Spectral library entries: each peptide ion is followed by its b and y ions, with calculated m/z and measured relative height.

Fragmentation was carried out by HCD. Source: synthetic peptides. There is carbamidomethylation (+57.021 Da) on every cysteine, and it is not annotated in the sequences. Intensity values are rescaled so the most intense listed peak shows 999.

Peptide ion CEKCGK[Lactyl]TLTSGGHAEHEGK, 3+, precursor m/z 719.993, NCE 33
147.11 999 y1
204.13 441 y2
333.18 198 y3
470.24 199 y4
555.25 727 y11++
670.32 277 y6
762.38 325 y14++
790.89 562 y15++
807.37 331 y7
870.90 332 y16++
921.42 388 y9
936.39 213 b7
1008.45 737 y10
1109.50 816 y11
1222.58 231 y12

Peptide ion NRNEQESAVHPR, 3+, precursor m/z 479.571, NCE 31
175.12 330 y1
205.12 497 y3++
254.65 182 y4++
257.62 211 b4++
271.15 67 b2
272.17 999 y2
290.17 173 y5++
321.65 102 b5++
333.69 261 y6++
385.19 109 b3
386.17 243 b6++
398.21 91 y7++
409.23 781 y3
429.69 42 b7++
465.21 23 b8++
508.30 752 y4
514.24 423 b4
514.74 5 b9++
579.34 553 y5
583.27 137 b10++
583.78 71 y10++
642.30 559 b5
661.83 9 y11++
666.37 767 y6
771.34 338 b6
795.41 240 y7
858.37 101 b7
923.47 17 y8
929.41 251 b8
1028.48 221 b9

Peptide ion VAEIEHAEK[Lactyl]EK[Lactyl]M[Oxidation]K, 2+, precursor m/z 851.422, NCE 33
147.11 181 y1
171.11 603 b2
294.15 359 y2
300.16 999 b3
413.24 199 b4
494.26 230 y3
540.27 22 b9++
542.28 138 b5
580.78 408 y8++
604.79 38 b10++
623.31 167 y4
645.31 113 y9++
679.34 386 b6
701.85 137 y10++
704.85 65 b11++
750.38 355 b7
766.37 194 y11++
801.89 197 y12++
823.42 196 y5
879.42 293 b8
952.47 268 y6
1023.50 489 y7
1079.54 305 b9
1160.56 502 y8
1208.58 562 b10
1289.60 297 y9
1402.69 101 y10
1408.70 277 b11
1531.73 40 y11
1555.73 37 b12

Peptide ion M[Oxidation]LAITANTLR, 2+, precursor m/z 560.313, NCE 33
175.12 409 y1
261.13 564 b2
288.20 27 y2
332.16 461 b3
389.25 18 y3
445.25 13 b4
503.29 46 y4
574.33 182 y5
675.38 746 y6
788.46 744 y7
859.50 999 y8
972.58 121 y9

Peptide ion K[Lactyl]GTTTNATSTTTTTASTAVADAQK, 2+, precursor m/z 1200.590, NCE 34
275.17 284 y2
346.21 345 y3
461.24 712 y4
532.27 999 y5
631.34 467 y6
702.38 451 y7
803.43 496 y8
890.46 746 y9
961.49 378 y10
1062.54 682 y11
1163.59 590 y12
1264.64 899 y13
1365.69 489 y14
1553.77 636 y16
1654.81 437 y17

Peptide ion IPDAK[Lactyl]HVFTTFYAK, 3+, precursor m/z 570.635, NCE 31
147.11 857 y1
211.14 480 b2
218.15 203 y2
326.17 88 b3
365.69 38 y6++
367.70 16 b6++
490.76 90 b8++
528.28 280 y4
541.29 302 b9++
557.29 143 y9++
597.32 70 b5
629.33 145 y5
657.35 352 y10++
665.35 686 b11++
692.87 210 y11++
730.38 193 y6
750.38 571 y12++
798.91 999 y13++
877.45 588 y7
976.51 102 y8
1081.57 23 b9
1113.57 161 y9
1182.62 120 b10